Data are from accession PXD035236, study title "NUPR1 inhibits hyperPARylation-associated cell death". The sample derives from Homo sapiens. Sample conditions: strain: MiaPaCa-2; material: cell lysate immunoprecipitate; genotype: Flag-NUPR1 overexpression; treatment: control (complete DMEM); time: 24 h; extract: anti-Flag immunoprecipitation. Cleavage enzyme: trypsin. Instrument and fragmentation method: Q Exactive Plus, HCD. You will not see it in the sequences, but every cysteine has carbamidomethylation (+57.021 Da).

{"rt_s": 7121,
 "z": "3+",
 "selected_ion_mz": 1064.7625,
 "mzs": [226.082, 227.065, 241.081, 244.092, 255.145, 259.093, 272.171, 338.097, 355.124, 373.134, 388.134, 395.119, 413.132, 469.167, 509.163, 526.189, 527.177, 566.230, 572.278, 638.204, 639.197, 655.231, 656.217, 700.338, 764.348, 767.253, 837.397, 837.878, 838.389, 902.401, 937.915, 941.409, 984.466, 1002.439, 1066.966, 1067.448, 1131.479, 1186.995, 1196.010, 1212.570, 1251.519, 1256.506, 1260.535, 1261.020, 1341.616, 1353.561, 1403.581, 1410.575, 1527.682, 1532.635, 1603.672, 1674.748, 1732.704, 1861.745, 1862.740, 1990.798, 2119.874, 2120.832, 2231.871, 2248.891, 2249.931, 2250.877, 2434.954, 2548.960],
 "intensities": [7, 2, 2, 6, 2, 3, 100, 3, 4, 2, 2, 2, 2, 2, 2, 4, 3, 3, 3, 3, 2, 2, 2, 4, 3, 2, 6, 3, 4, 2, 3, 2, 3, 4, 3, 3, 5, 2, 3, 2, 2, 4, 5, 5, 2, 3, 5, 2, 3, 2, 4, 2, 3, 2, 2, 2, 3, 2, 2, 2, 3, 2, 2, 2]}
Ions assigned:
226.08: b2-H2O
227.07: b2-NH3
241.08: EE-H2O internal
244.09: b2
255.15: y2-NH3
259.09: EE internal
272.17: y2
355.12: b3-H2O
373.13: b3
388.13: EEE internal
469.17: b4-H2O
526.19: b5-H2O
527.18: b5-NH3
572.28: y5
655.23: b6-H2O
656.22: b6-NH3
700.34: y6
764.35: y13++
837.40: y7
837.88: y14++
902.40: y15++
937.92: y16++
984.47: y8
1002.44: y17++
1066.97: y18++
1131.48: y19++
1187.00: y20-H2O++
1196.01: y20++
1212.57: y10
1251.52: y21-H2O++
1260.54: y21++
1341.62: y11
1353.56: y23++
1410.58: y24++
1527.68: y13
1674.75: y14
Hits: {"ENENGEEEEEEAEFGEEDLFHQQGDPR": 0.99}
Precursor error: -1.7 ppm
Protein: Lamin-B2 (LMNB2, Q03252)
Protein's organism: Homo sapiens
Neutral mass: 3191.266 Da